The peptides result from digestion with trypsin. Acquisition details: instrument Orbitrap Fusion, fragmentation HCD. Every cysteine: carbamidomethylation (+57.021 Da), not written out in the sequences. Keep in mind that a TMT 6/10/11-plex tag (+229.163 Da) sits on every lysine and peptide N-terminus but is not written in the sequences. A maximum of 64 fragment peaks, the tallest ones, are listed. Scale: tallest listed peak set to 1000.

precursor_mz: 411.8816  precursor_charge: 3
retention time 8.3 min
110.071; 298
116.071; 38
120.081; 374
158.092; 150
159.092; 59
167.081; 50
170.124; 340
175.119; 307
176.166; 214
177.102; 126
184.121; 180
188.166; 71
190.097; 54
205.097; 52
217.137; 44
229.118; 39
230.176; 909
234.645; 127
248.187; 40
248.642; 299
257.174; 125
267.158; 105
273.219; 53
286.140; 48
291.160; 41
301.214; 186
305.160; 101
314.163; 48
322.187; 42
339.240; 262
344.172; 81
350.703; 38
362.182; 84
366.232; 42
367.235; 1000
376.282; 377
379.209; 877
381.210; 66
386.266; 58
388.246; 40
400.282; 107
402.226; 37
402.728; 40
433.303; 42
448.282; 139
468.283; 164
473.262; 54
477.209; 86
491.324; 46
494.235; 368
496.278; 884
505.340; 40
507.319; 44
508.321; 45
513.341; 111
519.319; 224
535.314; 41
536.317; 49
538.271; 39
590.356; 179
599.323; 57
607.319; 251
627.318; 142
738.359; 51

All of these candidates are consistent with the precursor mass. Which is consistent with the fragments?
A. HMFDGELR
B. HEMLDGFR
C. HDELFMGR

Which one? B, HEMLDGFR. b and y ions with a match: 3 for A, 12 for B and 3 for C.

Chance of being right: 99%
Fragment annotation: b1 (367.235), b2 (496.278), y3 (379.209), F immonium (120.081), y4 (494.235), y1 (175.119), b2^2 (248.642), H immonium (110.071), a1 (339.240), y5 (607.319), b1^2 (184.121), a2 (468.283), y1-NH3 (158.092), b3 (627.318), int GF-CO (177.102), y2-NH3 (305.160), y4-NH3 (477.209), y3-NH3 (362.182), a3 (599.323), int GF (205.097), y6 (738.359), int LDG (286.140), b3^2 (314.163), y2 (322.187), int LD (229.118)